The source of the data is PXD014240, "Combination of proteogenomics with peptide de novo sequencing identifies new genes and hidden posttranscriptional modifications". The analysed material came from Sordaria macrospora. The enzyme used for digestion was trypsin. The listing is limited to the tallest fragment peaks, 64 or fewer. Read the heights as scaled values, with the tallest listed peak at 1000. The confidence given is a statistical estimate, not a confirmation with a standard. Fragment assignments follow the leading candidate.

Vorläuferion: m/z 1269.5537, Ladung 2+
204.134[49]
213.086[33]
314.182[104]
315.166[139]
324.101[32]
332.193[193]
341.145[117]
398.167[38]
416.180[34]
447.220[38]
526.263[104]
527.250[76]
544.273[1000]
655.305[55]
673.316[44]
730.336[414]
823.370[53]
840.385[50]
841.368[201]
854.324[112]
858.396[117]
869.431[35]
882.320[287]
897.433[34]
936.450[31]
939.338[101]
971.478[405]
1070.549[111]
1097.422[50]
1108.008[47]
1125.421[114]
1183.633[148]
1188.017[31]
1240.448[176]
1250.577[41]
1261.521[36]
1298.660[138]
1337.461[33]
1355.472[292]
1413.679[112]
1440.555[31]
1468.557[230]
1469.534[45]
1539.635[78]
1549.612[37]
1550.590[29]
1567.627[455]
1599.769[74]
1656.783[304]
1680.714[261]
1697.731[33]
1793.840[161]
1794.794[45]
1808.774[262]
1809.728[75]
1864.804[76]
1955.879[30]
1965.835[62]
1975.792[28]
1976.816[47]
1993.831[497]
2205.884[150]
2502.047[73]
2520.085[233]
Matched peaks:
y_5 544.273
b_13 1567.627
y_7 730.336
y_9 971.478
y_15 1656.783
b_11 1355.472
b_7 882.320
b_15 1808.774
b_14 1680.714
b_12 1468.557
y_8-NH3 841.368
y_3 332.193
b_10 1240.448
y_16 1793.840
y_11 1183.633
y_3-NH3 315.166
y_12 1298.660
int(PDQ) 341.145
y_8 858.396
b_9 1125.421
a_7 854.324
y_13 1413.679
y_10 1070.549
y_5-H2O 526.263
y_3-H2O 314.182
b_8 939.338
a_13 1539.635
y_5-NH3 527.250
y_14 1599.769
y_6-H2O 655.305
a_9 1097.422
y_8-H2O 840.385
y_2 204.134
b_17-H2O 1976.816
y_20^2+ 1108.008
y_6 673.316
y_4 447.220
int(PDQG) 398.167
b_13-H2O 1549.612
y_16^2+ 897.433
int(PD) 213.086
b_11-H2O 1337.461
b_2 324.101
a_12 1440.555
y_21^2+ 1188.017
b_13-NH3 1550.590
Suggested sequence: YC(cam)GNSYHGWDDLVLQGEPDQGK
Estimated confidence: confident, 99%
PTMs: carbamidomethylation on C2
Elemental formula: C110H156N30O38S
Calculated monoisotopic mass: 2537.0918 Da
Cleavages seen: 17 of 21
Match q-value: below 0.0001
Protein match: Rieske domain-containing protein (SMACR_09295, A0A8S9A1D5)
Order taken from the database: G3-Y6, G21-K22